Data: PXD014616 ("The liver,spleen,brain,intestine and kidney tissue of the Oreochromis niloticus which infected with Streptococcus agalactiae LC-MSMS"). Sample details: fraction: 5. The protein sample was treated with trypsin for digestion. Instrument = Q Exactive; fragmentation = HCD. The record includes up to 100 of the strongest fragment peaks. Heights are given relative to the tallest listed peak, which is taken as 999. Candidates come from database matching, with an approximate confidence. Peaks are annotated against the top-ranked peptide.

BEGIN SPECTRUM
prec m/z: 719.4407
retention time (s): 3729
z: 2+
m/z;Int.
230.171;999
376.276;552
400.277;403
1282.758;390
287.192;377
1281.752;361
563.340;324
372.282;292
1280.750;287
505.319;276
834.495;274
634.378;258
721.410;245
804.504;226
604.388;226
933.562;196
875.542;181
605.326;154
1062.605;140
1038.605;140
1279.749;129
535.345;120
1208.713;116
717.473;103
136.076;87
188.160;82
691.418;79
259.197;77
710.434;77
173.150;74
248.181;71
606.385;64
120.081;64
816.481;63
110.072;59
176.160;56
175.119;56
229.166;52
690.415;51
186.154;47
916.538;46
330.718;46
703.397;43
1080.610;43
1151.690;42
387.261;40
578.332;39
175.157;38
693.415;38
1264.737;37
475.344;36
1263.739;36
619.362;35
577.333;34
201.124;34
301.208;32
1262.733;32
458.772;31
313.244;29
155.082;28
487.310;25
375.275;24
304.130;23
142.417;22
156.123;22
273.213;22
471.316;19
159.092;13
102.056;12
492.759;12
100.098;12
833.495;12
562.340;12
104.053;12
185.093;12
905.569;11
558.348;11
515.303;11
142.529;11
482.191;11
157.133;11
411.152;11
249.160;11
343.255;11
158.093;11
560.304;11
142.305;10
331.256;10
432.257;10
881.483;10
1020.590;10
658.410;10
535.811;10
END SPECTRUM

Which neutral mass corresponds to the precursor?
Subtract 1.00728 from the m/z and multiply the result by 2: 1436.867 Da.

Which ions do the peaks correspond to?
whole tag (230.171), y1 (376.276), b2 (400.277), b1 (287.192), b3 (563.340), a2 (372.282), y2 (505.319), b6 (834.495), b4 (634.378), b5 (721.410), y5 (804.504), y3 (604.388), b7 (933.562), y6 (875.542), b8 (1062.605), y7 (1038.605), a3 (535.345), y4 (717.473), Y immonium (136.076), a1 (259.197), precursor-H2O++ (710.434), a4 (606.385), b6-H2O (816.481), b5-H2O (703.397), y8 (1151.690), a5 (693.415), internal SL (201.124), y2-H2O (487.310), E immonium (102.056), a7 (905.569), y7-H2O (1020.590)

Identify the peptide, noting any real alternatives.
1. (+229.16)-GLYASLVEK(+229.16) (99%)